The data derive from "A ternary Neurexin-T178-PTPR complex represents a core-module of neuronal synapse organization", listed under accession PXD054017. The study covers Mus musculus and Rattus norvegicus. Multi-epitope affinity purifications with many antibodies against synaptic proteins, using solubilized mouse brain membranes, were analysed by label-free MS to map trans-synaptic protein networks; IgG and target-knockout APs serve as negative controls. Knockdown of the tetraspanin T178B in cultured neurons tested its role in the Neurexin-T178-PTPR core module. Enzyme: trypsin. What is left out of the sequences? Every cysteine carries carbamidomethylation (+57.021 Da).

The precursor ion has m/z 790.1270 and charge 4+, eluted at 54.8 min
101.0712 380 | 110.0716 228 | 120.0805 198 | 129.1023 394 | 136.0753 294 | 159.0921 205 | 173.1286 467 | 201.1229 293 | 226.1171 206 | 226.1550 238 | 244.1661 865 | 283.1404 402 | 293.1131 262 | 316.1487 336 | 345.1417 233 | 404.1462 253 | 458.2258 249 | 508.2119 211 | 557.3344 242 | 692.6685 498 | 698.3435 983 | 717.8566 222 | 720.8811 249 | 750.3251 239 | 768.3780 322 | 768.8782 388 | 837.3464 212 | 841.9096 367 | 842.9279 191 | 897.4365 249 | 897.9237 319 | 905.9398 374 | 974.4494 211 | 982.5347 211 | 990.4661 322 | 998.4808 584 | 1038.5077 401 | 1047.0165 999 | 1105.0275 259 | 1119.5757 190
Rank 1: LSQEYESIDPGQQFTWEHSNLE[Dehydrated]ANKPK
Probability correct: 45%
Lower-ranked matches: LSQEYESIDPGQQFTWEHS[Dehydrated]NLEANKPK, 40%; another sequence or form, 15%
The site of the modification is ambiguous.
Observed mass: 3156.479 Da
Ion assignments, taking the likeliest candidate: imm. Q (101.0712); imm. H (110.0716); imm. F (120.0805); y1-H2O (129.1023); imm. Y (136.0753); imm. W (159.0921); a2 (173.1286); b2 (201.1229); y2-H2O (226.1550); y2 (244.1661); int(PGQ) (283.1404); int(EY) (293.1131); int(SID) (316.1487); b4 (458.2258); y5 (557.3344); y18^3 (698.3435); y12^2 (717.8566); b6 (750.3251); y13^2 (768.3780); y13^2 13C (768.8782); b7 (837.3464); y14^2 (841.9096); y15-NH3^2 (897.4365); y15^2 (905.9398); y9 (982.5347); y17^2 (998.4808); y18-NH3^2 (1038.5077); y18^2 (1047.0165); y10 (1119.5757)